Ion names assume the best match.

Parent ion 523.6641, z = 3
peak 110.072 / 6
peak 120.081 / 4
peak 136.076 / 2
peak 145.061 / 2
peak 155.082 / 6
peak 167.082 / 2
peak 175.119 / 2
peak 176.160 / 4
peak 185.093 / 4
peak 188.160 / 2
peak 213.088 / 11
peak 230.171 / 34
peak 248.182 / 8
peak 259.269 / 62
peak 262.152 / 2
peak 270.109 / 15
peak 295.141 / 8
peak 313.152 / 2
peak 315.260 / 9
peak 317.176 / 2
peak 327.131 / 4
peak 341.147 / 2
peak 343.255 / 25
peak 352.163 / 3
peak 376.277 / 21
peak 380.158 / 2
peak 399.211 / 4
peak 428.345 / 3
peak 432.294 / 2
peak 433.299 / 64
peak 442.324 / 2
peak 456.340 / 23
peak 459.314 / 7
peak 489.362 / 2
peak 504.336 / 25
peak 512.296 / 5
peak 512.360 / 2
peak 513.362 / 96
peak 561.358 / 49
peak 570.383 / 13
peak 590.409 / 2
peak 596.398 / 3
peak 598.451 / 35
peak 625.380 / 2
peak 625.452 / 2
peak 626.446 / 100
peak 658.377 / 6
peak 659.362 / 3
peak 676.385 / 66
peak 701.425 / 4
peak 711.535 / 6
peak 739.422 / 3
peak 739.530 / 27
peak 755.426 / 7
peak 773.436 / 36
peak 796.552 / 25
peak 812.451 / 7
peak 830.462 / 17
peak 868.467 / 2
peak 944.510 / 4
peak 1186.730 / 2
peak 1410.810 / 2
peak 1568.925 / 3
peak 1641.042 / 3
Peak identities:
376.277 y1
433.299 y2
504.336 y3
561.358 y4
676.385 y5
773.436 y6
830.462 y7
343.255 b1
456.340 b2
513.362 b3
626.446 b4
739.530 b5
796.552 b6
659.362 y5-17
315.260 a1
428.345 a2
598.451 a4
711.535 a5
155.082 GP internal
185.093 PN[Deamidated]-28 internal
213.088 PN[Deamidated] internal
270.109 GPN[Deamidated] internal
327.131 GPN[Deamidated]G internal
341.147 PN[Deamidated]GA internal
230.171 intact tag
What it could be:
- [TMT6plex]-LIGIIGPN[Deamidated]GAGK[TMT6plex] | high
Monoisotopic mass: 1567.9703 Da
Error: +0.1 ppm
Explained intensity: 78%
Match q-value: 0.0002
Protein match: Manganese transport system ATP-binding protein MntB (mntB, O34338)
Position in protein: 31-42

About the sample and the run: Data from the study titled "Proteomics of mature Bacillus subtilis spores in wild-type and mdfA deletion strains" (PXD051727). Sample source (organism): Bacillus subtilis PY79. Proteins were cut into peptides with trypsin. The experiment used Orbitrap Fusion as its mass spectrometer.